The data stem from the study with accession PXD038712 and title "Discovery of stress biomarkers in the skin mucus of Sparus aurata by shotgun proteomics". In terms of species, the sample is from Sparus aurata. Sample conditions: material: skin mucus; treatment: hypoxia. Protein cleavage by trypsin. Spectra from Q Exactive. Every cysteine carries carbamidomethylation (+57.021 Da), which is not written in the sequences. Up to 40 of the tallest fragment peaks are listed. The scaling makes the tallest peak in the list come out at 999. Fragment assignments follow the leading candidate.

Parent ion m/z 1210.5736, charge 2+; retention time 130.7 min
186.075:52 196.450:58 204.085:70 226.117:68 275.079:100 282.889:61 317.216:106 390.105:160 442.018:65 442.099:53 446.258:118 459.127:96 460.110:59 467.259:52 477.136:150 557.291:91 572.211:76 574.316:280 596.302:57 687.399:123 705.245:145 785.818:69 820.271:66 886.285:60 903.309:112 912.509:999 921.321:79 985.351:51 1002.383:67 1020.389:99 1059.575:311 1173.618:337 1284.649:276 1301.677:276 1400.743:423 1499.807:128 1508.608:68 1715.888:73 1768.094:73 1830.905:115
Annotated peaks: [(317.22, "y3"), (446.26, "y4"), (574.32, "y5"), (687.40, "y6"), (912.51, "y8"), (1059.58, "y9"), (1173.62, "y10"), (1301.68, "y11"), (1400.74, "y12"), (1499.81, "y13"), (1715.89, "y15"), (1830.91, "y16"), (275.08, "b2"), (390.11, "b3"), (477.14, "b4"), (705.25, "b6"), (820.27, "b7"), (921.32, "b8"), (1020.39, "b9"), (557.29, "y5-17"), (1284.65, "y11-17"), (459.13, "b4-18"), (460.11, "b4-17"), (572.21, "b5-18"), (903.31, "b8-18"), (1002.38, "b9-18"), (226.12, "internal-PQ"), (467.26, "internal-PQIQ"), (596.30, "internal-PQIQE")]
ID: CNDSLDDTVVQNFPQIQEGLK
Confidence: almost certain, 99%
Modifications: only the fixed ones
Formula: C102H162N28O38S
Explained intensity: 88%
Bonds covered: 16 of 20
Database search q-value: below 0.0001
Protein match: Neoverrucotoxin subunit beta-like (LOC115571480, A0A671Y352)
Position in protein: 283-303
Species: Sparus aurata
Precursor neutral mass: 2419.133 Da
Order taken from the database: C1-N2, P14-Q15, G19-K21